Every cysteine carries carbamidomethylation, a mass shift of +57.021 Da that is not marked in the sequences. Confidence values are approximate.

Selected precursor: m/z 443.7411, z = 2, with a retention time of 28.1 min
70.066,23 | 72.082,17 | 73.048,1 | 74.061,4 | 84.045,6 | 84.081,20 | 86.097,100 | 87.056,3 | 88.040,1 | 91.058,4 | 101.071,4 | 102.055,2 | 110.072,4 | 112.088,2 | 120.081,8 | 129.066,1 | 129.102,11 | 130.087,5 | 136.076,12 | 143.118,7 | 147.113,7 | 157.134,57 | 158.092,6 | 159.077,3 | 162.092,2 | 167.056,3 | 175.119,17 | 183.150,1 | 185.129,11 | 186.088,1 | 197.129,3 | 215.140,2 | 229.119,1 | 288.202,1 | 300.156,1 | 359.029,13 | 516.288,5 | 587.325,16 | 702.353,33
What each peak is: 86.097 (immonium L/I); 87.056 (immonium N); 88.040 (immonium D); 112.088 (immonium R-NH3); 157.134 (a2+); 158.092 (y1-NH3+); 175.119 (y1+); 185.129 (b2+); 186.088 (AN internal); 229.119 (LD internal); 288.202 (y2+); 300.156 (b3+); 516.288 (y4+); 587.325 (y5+); 702.353 (y6+)
Sequence: ALDANNLR (0.99)
Modifications: none
Chemical formula: C36H63N13O13
Calculated mass: 885.4668 Da
Error: +0.9 ppm
Matched intensity: 61%
Bonds covered: 5 of 7
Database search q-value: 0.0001
Precursor neutral mass: 885.468 Da
Residues whose order the peaks leave open: A1-L2

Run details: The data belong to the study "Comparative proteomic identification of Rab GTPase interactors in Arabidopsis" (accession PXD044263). This sample is of Arabidopsis thaliana origin. Sample conditions: strain: Col-0; material: roots; treatment: naphthyl acetic acid; dose: 5 µM; time: 3 days after treatment (17 days growth); medium: 0.3x Murashige and Skoog, 1% sucrose, liquid; extract: anti-GFP co-immunoprecipitation of crosslinked microsomes. The proteins underwent trypsin digestion. Data were collected on Q Exactive.